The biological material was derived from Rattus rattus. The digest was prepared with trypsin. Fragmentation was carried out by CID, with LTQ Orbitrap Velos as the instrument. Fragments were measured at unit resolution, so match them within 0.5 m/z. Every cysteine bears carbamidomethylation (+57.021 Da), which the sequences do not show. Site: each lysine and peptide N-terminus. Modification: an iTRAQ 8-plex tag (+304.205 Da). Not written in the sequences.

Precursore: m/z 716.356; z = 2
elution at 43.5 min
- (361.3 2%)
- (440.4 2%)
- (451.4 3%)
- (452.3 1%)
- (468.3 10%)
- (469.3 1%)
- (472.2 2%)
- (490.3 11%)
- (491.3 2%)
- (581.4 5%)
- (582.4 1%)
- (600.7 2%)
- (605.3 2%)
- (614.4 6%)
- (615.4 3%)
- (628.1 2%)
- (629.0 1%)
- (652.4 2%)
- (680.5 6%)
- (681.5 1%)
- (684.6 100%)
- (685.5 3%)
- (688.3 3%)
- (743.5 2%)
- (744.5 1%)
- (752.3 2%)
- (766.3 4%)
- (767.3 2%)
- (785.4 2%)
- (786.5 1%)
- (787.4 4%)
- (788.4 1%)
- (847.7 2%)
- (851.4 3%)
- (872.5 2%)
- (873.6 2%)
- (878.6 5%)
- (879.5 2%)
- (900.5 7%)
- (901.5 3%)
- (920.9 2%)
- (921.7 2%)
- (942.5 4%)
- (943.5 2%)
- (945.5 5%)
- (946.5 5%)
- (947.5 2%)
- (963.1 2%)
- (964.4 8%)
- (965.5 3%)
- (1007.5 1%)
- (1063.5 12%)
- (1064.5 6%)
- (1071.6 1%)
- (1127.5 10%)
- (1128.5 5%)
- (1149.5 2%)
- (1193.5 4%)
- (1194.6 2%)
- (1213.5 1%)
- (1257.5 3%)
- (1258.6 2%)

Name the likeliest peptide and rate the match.
#1 YLVM(ox)DEADR, 0.99

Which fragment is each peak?
* 490.3 = y4
* 468.3 = b1
* 964.4 = y8
* 680.5 = b3
* 581.4 = b2
* 946.5 = y8-H2O
* 942.5 = b5
* 1257.5 = b8
* 851.4 = y7
* 965.5 = y8 isotope
* 440.4 = a1
* 361.3 = y3
* 652.4 = a3
* 491.3 = y4 isotope
* 1258.6 = b8 isotope
* 943.5 = b5 isotope
* 681.5 = b3 isotope
* 582.4 = b2 isotope
* 469.3 = b1 isotope